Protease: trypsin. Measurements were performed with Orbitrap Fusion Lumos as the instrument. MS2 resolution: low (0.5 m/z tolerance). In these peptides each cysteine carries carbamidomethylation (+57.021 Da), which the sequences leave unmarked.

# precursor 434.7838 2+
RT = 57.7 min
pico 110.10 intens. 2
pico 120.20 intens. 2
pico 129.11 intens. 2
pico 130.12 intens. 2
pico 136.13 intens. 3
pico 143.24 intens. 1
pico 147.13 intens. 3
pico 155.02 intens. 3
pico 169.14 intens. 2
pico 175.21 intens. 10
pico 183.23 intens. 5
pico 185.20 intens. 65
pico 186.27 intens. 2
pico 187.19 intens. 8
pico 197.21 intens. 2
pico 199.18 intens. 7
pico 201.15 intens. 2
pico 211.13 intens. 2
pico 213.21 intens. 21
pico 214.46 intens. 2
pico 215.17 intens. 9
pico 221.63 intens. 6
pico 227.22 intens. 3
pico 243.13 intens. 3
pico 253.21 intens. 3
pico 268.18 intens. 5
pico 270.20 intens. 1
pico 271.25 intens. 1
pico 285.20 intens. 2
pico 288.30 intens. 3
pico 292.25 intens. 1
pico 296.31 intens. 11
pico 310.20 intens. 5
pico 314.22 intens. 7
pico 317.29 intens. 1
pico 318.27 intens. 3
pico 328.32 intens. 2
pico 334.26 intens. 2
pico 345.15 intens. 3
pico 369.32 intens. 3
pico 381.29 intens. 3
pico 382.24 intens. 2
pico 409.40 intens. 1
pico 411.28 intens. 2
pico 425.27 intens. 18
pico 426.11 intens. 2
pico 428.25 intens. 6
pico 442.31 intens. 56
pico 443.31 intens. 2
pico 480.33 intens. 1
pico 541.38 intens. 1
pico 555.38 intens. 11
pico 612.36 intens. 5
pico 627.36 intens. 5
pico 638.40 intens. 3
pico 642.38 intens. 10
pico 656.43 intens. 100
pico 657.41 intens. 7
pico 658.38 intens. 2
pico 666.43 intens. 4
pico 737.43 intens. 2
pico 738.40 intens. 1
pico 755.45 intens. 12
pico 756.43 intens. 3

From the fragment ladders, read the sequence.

Charge 2+ and m/z 434.7838 put the neutral mass of the precursor at 867.553 Da.

y ladder from the C-terminus, baseline water + proton = 19.018:
y1 175.21: +156.19 = R
y2 288.30: +113.09 = L/I
y3 345.15: +56.85 = G
y4 442.31: +97.16 = P
y5 555.38: +113.07 = L/I
y6 656.43: +101.05 = T
y7 755.45: +99.02 = V
Delta mass, final y ion to intact peptide (MH+): 113.11 = L/I

From a start of one proton (1.007), the b ions read from the N-terminal end:
b2 213.21: +212.20 = a gap consistent with D + P, or L/I + V
b3 314.22: +101.01 = T

Assigned peptide LVTLPGIR, theoretical mass 867.554 Da. The masses do not tell L from I, so that choice is not read from the ladders.

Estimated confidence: secure
Ion assignments:
y1 175.21
y2 288.30
y3 345.15
y4 442.31
y4++ 221.63
y5 555.38
y6 656.43
y7 755.45
b2 213.21
b3 314.22
y4-NH3 425.27
y6-H2O 638.40
b3-H2O 296.31
a2 185.20
a7 666.43
y4-NH3 iso1 426.11
y4 iso1 443.31
y6 iso1 657.41
y7 iso1 756.43